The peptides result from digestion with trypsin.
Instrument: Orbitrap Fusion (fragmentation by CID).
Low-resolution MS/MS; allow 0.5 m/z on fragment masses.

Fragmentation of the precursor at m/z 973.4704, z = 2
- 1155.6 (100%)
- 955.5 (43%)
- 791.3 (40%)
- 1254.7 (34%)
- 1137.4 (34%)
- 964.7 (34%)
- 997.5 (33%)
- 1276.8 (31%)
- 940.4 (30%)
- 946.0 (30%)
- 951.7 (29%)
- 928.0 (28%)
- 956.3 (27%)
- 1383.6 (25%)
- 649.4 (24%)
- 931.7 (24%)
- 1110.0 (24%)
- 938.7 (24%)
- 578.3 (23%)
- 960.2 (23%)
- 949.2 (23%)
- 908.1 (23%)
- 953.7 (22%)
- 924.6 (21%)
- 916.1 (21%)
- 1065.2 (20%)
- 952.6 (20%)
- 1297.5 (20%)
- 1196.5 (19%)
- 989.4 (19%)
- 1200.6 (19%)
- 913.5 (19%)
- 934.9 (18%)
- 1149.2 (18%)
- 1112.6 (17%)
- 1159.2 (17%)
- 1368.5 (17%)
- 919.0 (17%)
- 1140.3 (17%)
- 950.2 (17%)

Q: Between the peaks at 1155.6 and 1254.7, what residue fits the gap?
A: It works out to 99.1, which fits valine (V) (residue mass 99.1).

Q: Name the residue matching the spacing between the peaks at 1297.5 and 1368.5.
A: The residue mass of alanine (A) is 71.0, which matches the gap of 71.0.

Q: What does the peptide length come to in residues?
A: 17 amino acid residues.

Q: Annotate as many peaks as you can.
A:
* 578.3 = y3
* 649.4 = y4
* 940.4 = y6
* 997.5 = y7
* 1155.6 = y9
* 1254.7 = y10
* 1383.6 = y11
* 916.1 = y16(2+)
* 791.3 = b8
* 949.2 = b10
* 1297.5 = b13
* 1368.5 = b14
* 964.7 = prec-H2O(2+)
* 950.2 = b10 13C

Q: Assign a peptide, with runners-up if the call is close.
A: DSMSAAEVGTGQYATTK[TMT6plex]
Probability correct: 99%

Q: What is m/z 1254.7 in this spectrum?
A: m/z 1254.7 is assigned as y10, that is, the last 10 residues (VGTGQYATTK), charge 1+.